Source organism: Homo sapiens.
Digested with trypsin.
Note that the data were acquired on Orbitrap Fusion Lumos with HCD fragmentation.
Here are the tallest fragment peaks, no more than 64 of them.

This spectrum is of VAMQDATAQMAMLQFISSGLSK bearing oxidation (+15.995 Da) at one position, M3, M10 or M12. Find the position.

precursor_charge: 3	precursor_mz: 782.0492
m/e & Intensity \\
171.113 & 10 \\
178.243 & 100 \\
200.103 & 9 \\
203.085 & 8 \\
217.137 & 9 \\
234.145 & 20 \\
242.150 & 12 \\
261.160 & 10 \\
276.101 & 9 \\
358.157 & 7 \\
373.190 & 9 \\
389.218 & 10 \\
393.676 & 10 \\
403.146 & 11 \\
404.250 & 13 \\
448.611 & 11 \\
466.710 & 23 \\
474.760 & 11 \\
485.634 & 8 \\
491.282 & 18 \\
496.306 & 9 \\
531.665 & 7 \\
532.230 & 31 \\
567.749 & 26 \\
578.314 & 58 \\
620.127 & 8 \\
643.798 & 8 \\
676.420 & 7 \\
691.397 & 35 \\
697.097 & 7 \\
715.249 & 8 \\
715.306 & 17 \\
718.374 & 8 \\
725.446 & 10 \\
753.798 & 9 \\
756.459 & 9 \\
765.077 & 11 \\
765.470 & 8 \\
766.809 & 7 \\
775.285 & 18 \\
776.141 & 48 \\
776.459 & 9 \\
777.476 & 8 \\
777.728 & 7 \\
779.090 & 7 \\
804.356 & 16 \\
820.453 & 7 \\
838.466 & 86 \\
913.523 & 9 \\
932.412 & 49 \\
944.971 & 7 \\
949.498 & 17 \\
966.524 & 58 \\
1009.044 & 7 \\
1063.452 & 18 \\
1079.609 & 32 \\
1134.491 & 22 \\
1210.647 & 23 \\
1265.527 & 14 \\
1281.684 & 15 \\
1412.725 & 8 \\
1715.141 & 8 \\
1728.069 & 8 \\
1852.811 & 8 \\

Looking at b8 at 804.356, b9 at 932.412 and y13 at 1412.725, the match is with M3, not with M10. A fit to b9 at 932.412, b11 at 1134.491 and y11 at 1210.647 is obtained with M3 and not with M12. The modification resides on M3; written in full, VAM[+15.9949]QDATAQMAMLQFISSGLSK.

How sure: very strong, 99%
What each peak is:
234.145	y2 +SK
404.250	y4 +GL
491.282	y5 +S
578.314	y6 +S
691.397	y7 +I
838.466	y8 +F
966.524	y9 +Q
1079.609	y10 +L
1210.647	y11 +M
1281.684	y12 +A
1412.725	y13 +M
171.113	b2 +VA
804.356	b8
932.412	b9 +Q
1063.452	b10 +M
1134.491	b11 +A
1265.527	b12 +M
820.453	y8-18
949.498	y9-17
474.760	y9-18^2
715.306	b7-18
200.103	internal AQ
203.085	internal MA
242.150	internal LQ
261.160	internal FI
276.101	internal M[+15.9949]Q
373.190	internal MLQ
389.218	internal LQF